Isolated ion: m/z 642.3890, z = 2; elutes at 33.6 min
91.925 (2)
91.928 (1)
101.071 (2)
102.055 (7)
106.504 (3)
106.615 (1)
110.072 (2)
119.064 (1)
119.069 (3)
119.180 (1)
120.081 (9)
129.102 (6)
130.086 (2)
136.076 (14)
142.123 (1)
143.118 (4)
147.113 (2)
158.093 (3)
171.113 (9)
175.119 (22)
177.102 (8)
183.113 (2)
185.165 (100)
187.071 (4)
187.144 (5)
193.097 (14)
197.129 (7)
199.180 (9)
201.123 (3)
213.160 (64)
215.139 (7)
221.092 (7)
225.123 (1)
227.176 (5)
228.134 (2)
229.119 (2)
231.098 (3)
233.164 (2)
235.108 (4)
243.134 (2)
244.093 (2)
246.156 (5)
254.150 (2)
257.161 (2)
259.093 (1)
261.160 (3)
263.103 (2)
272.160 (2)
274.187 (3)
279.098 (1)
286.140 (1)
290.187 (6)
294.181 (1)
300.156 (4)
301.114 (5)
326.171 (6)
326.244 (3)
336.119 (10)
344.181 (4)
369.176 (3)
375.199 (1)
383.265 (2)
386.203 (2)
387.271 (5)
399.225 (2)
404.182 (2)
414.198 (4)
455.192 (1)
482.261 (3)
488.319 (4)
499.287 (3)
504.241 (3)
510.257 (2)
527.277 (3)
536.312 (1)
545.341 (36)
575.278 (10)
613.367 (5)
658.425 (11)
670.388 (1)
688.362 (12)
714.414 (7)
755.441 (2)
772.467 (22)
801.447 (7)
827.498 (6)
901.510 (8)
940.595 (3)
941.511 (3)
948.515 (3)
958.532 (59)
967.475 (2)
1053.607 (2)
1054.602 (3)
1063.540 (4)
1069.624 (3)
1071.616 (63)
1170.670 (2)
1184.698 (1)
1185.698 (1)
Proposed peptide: VILGENIGTLVR
Est. probability: 99%
Calculated monoisotopic mass: 1282.7609 Da | Error: +2.0 ppm | Intensity explained: 68% | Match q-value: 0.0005 | Observed mass: 1282.763 Da | Residues whose order the peaks leave open: none
Ions assigned: 185.17 a(2), 213.16 b(2), 1071.62 y(10), 958.53 y(9), 545.34 y(5), 772.47 y(7), 175.12 y(1), 658.43 y(6), 171.11 int(LG), 199.18 int(IL-28), 901.51 y(8), 215.14 int(TL), 102.06 imm. E, 197.13 int(TL-18), 387.27 y(3), 227.18 int(IL), 301.11 int(GEN), 187.14 int(TL-28), 300.16 int(LGE), 488.32 y(4), 143.12 int(LG-28), 414.20 int(LGEN), 187.07 int(GE), 941.51 y(9)-17, 274.19 y(2), 326.24 b(3), 158.09 y(1)-17, 386.20 int(NIGT), 244.09 int(EN), 272.16 int(IGT), 228.13 int(NI), 1053.61 y(10)-18, 257.16 y(2)-17, 254.15 int(IGT-18), 755.44 y(7)-17, 383.27 b(4), 1185.70 y(11) iso1, 1184.70 y(11), 536.31 y(10)^2+

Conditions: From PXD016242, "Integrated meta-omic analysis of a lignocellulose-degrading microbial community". Experimental condition: organism: SEM1b microbial consortium (Ruminiclostridium thermocellum, Coprothermobacter proteolyticus, Methanothermobacter thermautotrophicus and others); material: cells from culture; medium: spruce cellulose medium; time: 13 h. Protease used: trypsin. Note that the data were acquired on Q Exactive with HCD fragmentation.